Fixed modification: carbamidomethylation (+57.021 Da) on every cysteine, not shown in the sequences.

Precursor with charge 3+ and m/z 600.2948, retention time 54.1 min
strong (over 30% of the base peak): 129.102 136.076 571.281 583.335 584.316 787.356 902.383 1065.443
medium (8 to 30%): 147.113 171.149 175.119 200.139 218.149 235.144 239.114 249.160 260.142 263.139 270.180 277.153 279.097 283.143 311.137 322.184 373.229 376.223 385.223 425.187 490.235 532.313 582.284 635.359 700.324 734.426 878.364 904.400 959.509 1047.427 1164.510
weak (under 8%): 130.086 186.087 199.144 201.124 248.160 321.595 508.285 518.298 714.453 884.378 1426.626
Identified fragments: 147.113 -> y1, 248.160 -> y2, 385.223 -> y3, 571.281 -> y5, 700.324 -> y6, 787.356 -> y7, 902.383 -> y8, 1065.443 -> y9, 1164.510 -> y10, 1426.626 -> y12, 260.142 -> b2, 373.229 -> b3, 635.359 -> b5, 734.426 -> b6, 129.102 -> y1-H2O, 130.086 -> y1-NH3, 884.378 -> y8-H2O, 1047.427 -> y9-H2O, 171.149 -> VV-CO internal, 199.144 -> VV internal, 235.144 -> YV-CO internal, 239.114 -> HT internal, 249.160 -> IY-CO internal, 263.139 -> YV internal, 277.153 -> IY internal, 279.097 -> YD internal, 376.223 -> IYV internal, 136.076 -> imm Y
Proposed sequence: MKIYVVYDSEGEHTK 99%
Modified residues: none
Elemental formula: C80H123N19O26S
Monoisotopic mass: 1797.8607 Da
Precursor error: +1.0 ppm
Explained intensity: 70%
Backbone bonds with an ion: 11 of 14
Species: Bacillus atrophaeus
Observed mass: 1797.863 Da
Order taken from the database: M1-K2, Y4-V5, G11-E12

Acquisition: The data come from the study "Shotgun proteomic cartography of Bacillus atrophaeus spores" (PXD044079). The sample derives from Bacillus atrophaeus ATCC 9372. Sample details: strain: ATCC 9372; material: spores; extract: SDS-PAGE single band, trypsin digest. Proteolytic enzyme: trypsin. Spectra from Q Exactive HF.